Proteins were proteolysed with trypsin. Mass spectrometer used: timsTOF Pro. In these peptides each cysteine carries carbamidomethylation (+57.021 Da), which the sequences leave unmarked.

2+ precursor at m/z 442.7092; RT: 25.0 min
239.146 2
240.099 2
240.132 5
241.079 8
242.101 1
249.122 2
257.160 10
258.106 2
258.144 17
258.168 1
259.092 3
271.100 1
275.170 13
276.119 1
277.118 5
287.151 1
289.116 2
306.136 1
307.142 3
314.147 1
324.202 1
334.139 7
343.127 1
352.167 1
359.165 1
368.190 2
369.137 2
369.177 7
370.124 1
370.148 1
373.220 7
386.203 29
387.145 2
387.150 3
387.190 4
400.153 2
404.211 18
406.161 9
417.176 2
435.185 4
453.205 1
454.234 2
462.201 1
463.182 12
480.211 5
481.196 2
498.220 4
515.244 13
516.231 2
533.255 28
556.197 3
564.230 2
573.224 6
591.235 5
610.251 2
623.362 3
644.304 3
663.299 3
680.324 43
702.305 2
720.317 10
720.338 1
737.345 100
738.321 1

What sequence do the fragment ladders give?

With a charge of 2+, the precursor at m/z 442.7092 amounts to 883.404 Da as a neutral molecule.

y series | from C-terminus | start H2O + H+ (19.018):
y2 275.170: +256.152 = possibly K + Q
y3 404.211: +129.041 = E
y4 533.255: +129.044 = E
y5 680.324: +147.069 = F
y6 737.345: +57.021 = G
From the end of the y ladder to the whole peptide (MH+): 147.07 = F

Reading from the N-terminal end, the b series starts at a proton (1.007):
b? 352.167: +351.160 = unidentified residues
b? 610.251: +258.084 = possibly E + E
b? 738.321: +128.070 = Q
(MH+ - H2O) less the final b ion: 128.08 = K

The match is FGFEEQK (calculated mass 883.408 Da).

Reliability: 99%
Peaks accounted for:
y6 737.345
y5 680.324
y3-18 386.203
y4 533.255
y3 404.211
y2-17 258.144
y2 275.170
y4-18 515.244
internal GFEE 463.182
y2-18 257.160
y6-17 720.317
internal FEE 406.161
y6^2 369.177
internal GFE 334.139
internal FE 277.118
y3-17 387.190
internal EE 259.092
y5-17 663.299
internal EEQ 387.150
y4-17 516.231
internal FE-28 249.122
internal EQ-18 240.099
b5 610.251
internal EQ 258.106
b6 738.321
b3 352.167